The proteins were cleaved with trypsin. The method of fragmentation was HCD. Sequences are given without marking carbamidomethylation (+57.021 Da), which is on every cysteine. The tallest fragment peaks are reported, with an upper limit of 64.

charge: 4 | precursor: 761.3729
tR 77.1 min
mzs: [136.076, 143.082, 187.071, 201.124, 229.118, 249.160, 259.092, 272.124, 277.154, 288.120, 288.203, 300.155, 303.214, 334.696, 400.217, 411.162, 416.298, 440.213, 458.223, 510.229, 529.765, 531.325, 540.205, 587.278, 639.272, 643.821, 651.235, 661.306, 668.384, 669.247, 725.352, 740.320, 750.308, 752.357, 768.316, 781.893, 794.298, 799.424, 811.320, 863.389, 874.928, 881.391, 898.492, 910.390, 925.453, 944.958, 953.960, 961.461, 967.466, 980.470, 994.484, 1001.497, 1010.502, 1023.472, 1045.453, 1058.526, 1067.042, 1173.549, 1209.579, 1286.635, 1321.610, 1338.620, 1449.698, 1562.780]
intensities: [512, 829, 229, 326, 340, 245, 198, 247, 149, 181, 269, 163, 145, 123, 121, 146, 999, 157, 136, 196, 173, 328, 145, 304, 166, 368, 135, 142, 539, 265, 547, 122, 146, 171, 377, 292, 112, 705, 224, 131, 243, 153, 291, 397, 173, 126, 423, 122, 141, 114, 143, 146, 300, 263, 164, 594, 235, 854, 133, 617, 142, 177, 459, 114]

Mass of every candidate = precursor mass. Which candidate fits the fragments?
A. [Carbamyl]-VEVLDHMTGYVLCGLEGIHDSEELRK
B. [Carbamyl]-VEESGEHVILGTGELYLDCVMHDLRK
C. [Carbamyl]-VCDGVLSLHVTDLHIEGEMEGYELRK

B

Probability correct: 99%
Peak assignments: imm Y 136.076, b1 143.082, internal GE 187.071, internal LD-CO 201.124, internal LD 229.118, internal LY-CO 249.160, internal EE 259.092, b2 272.124, internal LY 277.154, internal TGE 288.120, internal GEL 300.155, y2 303.214, y5(2+) 334.696, y6(2+) 400.217, internal SGEH 411.162, y3 416.298, y8(2+) 529.765, y4 531.325, y9(2+) 587.278, y10(2+) 643.821, y5 668.384, y11(2+) 725.352, y12(2+) 781.893, y6 799.424, b7 811.320, y14(2+) 874.928, y7 898.492, b8 910.390, y15(2+) 925.453, y16-H2O(2+) 944.958, y16(2+) 953.960, y25(3+) 967.466, y17-H2O(2+) 1001.497, y17(2+) 1010.502, b9 1023.472, y8 1058.526, y18(2+) 1067.042, y9 1173.549, y10 1286.635, y11 1449.698, y12 1562.780